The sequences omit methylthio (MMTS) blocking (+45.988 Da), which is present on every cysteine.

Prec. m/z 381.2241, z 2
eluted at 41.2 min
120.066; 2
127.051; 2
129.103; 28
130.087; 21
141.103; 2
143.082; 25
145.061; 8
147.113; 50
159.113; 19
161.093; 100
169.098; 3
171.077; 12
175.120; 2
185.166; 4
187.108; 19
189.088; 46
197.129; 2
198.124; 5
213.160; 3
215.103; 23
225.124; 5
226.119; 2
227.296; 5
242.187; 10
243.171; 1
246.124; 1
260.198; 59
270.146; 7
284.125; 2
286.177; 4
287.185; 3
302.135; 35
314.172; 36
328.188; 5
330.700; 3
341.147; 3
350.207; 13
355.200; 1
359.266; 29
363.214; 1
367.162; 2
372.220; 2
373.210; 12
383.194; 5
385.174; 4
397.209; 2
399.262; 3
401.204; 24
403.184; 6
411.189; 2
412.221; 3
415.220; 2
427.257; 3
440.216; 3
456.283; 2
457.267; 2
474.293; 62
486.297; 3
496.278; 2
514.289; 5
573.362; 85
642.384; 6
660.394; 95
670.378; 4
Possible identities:
1. TSVDVLK, probability 99%
Modifications: none; Chemical formula: C33H60N8O12; Intensity explained: 86%
Annotation: 161.093 a2+ | 660.394 y6+ | 573.362 y5+ | 474.293 y4+ | 260.198 y2+ | 147.113 y1+ | 189.088 b2+ | 314.172 internal VDV | 302.135 internal SVD | 359.266 y3+ | 129.103 y1-H2O+ | 401.204 internal SVDV | 215.103 internal VD | 130.087 y1-NH3+ | 187.108 internal SV | 159.113 internal SV-CO | 171.077 b2-H2O+ | 242.187 y2-H2O+ | 270.146 b3-H2O+ | 642.384 y6-H2O+ | 403.184 b4+ | 328.188 internal DVL | 185.166 internal VL-CO | 385.174 b4-H2O+ | 169.098 internal SV-H2O | 213.160 internal VL | 427.257 internal VDVL | 287.185 y5++ | 330.700 y6++ | 284.125 internal SVD-H2O | 457.267 y4-NH3+ | 456.283 y4-H2O+ | 372.220 precursor-H2O++ | 243.171 y2-NH3+

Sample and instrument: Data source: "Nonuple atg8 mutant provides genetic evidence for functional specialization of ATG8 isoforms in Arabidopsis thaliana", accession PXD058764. Species sampled: Arabidopsis thaliana. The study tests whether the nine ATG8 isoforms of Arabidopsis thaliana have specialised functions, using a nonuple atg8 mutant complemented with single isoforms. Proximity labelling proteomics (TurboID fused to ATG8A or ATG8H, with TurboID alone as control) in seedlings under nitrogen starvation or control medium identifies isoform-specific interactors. The sample: strain: Col-0; material: seedlings, 7-day-old; extract: streptavidin pull-down of biotinylated proteins, on-bead trypsin digest. Proteins were proteolysed with trypsin. Fragmentation by HCD; spectra measured on Orbitrap Exploris 480.